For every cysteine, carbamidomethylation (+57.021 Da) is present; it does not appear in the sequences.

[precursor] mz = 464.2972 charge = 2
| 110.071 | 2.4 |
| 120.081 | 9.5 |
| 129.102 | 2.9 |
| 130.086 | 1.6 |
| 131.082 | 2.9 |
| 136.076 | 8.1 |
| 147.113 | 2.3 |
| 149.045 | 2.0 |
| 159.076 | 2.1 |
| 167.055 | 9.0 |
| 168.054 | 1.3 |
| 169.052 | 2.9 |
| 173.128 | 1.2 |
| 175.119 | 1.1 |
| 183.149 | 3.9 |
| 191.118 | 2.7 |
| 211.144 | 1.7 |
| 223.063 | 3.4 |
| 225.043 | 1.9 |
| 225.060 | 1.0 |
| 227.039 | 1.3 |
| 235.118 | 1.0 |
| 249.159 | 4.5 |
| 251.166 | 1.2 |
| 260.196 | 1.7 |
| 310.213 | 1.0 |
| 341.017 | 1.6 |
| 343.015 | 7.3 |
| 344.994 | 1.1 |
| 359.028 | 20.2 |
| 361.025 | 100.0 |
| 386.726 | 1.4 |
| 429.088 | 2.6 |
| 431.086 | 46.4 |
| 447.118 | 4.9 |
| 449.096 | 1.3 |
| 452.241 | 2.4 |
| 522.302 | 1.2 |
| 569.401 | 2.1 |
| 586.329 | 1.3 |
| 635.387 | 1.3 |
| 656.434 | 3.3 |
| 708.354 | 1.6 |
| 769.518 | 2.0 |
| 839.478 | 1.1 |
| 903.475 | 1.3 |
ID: SAISPLVLK
How sure: highly likely
Alternative assignments: -
Molecular formula: C43H78N10O12 | Calculated monoisotopic mass: 926.5801 Da | Precursor error: -0.2 ppm | Observed mass: 926.580 Da
Ions assigned: 656.434 y6 | 129.102 y1-H2O | 131.082 a2 | 147.113 y1 | 569.401 y5 | 159.076 b2 | 769.518 y7 | 260.196 y2 | 130.086 y1-NH3

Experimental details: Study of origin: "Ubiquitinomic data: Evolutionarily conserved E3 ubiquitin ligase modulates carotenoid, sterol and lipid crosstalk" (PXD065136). Organism(s): Phaffia rhodozyma. Experimental condition: strain: CBS 6938; material: cells; time: 12 h culture; extract: K-ε-GG ubiquitin remnant peptide enrichment. Digestion protease: trypsin. Mass spectrometer: Q Exactive HF-X. Fragmentation method: HCD.